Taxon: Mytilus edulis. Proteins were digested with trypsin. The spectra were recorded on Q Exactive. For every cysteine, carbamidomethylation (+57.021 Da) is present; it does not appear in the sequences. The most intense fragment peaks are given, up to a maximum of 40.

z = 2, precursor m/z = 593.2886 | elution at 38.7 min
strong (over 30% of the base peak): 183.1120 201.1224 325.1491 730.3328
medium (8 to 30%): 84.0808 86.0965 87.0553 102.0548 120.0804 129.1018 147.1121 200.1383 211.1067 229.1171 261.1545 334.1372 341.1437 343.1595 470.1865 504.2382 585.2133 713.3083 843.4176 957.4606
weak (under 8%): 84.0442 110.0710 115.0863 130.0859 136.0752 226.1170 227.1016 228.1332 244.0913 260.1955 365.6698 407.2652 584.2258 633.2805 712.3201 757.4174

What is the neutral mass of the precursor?
1184.563 Da [(m/z − 1.00728) × 2].

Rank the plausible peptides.
EVNLPENENK, confident

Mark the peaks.
147.1121 y1 | 261.1545 y2 | 504.2382 y4 | 633.2805 y5 | 730.3328 y6 | 365.6698 y6^2 | 843.4176 y7 | 957.4606 y8 | 229.1171 b2 | 343.1595 b3 | 129.1018 y1-18 | 130.0859 y1-17 | 712.3201 y6-18 | 713.3083 y6-17 | 211.1067 b2-18 | 325.1491 b3-18 | 102.0548 a1 | 201.1224 a2 | 200.1383 int NL-28 | 227.1016 int PE | 228.1332 int NL | 244.0913 int EN | 341.1437 int PEN | 470.1865 int PENE | 584.2258 int PENEN | 84.0442 imm(E-18) | 84.0808 imm(K-17) | 86.0965 imm(L/I) | 87.0553 imm(N)

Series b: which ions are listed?
b2 and b3.